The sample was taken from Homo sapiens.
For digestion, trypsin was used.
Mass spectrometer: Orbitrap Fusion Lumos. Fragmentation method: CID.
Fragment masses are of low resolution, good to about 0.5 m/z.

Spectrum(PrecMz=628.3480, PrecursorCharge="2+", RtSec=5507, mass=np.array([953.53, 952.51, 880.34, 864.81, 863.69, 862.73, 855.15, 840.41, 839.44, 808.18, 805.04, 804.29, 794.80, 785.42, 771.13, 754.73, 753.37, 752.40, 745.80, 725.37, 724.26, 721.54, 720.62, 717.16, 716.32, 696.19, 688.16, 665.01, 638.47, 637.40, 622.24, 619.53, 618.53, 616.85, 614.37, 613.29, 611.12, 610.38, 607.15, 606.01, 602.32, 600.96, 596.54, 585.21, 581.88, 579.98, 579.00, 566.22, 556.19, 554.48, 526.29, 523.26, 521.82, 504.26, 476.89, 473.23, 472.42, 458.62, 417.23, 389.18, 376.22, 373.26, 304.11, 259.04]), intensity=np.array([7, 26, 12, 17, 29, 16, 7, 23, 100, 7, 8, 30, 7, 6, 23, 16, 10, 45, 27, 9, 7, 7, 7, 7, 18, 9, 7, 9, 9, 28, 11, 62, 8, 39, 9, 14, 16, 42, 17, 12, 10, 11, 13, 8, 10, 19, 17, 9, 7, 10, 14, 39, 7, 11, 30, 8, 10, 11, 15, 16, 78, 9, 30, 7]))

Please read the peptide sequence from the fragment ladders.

The 2+ precursor ion, m/z 628.3480, has neutral mass 1254.681 Da.

y series read C-terminus first; origin at water plus a proton (19.018):
y1 376.22: +357.20 = K(+229.16)
y2 523.26: +147.04 = F
y3 637.40: +114.14 = N
y4 752.40: +115.00 = D
y5 839.44: +87.04 = S
y6 952.51: +113.07 = L/I
How far from the last y ion to MH+? 303.18 = possibly F + R, or M(+15.99) + R (order not shown)

With a proton (1.007) as the starting point, the b ladder from the N-terminus reads:
b? 304.11: +303.10 = possibly F + R, or M(+15.99) + R (order not shown)
b? 417.23: +113.12 = L/I
b? 504.26: +87.03 = S
b? 880.34: +376.08 = residues left unassigned
What remains between the final b ion and the whole peptide (MH+, less water)? 357.34 = K(+229.16)

Putting the steps together: [303.10 Da]LSDNFK[+229.1629]. This is not a full sequence. Leu and Ile weigh the same, so both are written L.

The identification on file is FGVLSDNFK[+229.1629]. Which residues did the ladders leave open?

- FGV: calculated 303.158, observed 303.10
The peptide's calculated mass is 1254.681 Da.

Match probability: 0.99
Peak identities: 376.22 is y(1), 523.26 is y(2), 637.40 is y(3), 752.40 is y(4), 839.44 is y(5), 952.51 is y(6), 476.89 is y(6)(2+), 526.29 is y(7)(2+), 304.11 is b(3), 417.23 is b(4), 504.26 is b(5), 880.34 is b(8), 716.32 is b(7)-NH3, 619.53 is precursor-H2O(2+), 638.47 is y(3)+i, 717.16 is b(7)-NH3+i, 753.37 is y(4)+i, 840.41 is y(5)+i, 953.53 is y(6)+i